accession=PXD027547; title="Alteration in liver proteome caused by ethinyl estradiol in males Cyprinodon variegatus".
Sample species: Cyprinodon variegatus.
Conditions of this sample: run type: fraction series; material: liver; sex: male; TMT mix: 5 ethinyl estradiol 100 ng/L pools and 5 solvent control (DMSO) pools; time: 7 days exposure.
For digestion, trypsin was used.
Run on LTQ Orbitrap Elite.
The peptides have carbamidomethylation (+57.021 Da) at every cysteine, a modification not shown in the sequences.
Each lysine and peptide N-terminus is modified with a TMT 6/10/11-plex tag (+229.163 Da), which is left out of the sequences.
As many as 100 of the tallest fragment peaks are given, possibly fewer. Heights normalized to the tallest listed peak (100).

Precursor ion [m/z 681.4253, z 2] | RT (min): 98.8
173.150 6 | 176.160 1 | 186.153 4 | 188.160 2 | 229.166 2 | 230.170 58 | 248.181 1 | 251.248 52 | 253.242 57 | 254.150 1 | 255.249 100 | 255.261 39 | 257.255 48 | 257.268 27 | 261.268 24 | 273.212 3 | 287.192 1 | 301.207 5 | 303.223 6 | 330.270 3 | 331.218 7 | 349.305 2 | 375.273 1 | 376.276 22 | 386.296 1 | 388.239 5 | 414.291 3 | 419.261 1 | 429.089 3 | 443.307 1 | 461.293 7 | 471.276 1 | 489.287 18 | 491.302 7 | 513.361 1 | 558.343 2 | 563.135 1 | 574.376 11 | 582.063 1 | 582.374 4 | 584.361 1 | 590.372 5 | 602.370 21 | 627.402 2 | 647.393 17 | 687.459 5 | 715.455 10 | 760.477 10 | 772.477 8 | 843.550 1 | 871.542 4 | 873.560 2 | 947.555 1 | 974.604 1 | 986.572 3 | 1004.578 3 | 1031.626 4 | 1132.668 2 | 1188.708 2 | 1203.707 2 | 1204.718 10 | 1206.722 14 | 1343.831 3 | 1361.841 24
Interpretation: TGTLIGVDK
How sure: near certain
Mods: only the fixed ones; Error: +2.1 ppm; Share of listed intensity explained: 37%; Backbone bonds with an ion: 8 of 8; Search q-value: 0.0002; Source protein: NADH dehydrogenase [ubiquinone] 1 alpha subcomplex subunit 12 (A0A3Q2D3J7); Position in protein: 36-44; Organism: Cyprinodon variegatus; Order not fixed by the main ion series: none
Marked peaks:
intact tag 230.170
prec 1361.841
y1 376.276
b4 602.370
b3 489.287
y4 647.393
a4 574.376
y5 760.477
b5 715.455
b6 772.477
y2 491.302
a3 461.293
b1 331.218
a1 303.223
b2 388.239
a5 687.459
y3 590.372
b7 871.542
y8 1031.626
b8 986.572
y6 873.560
a7 843.550
y7 974.604
b3-18 471.276
b4-18 584.361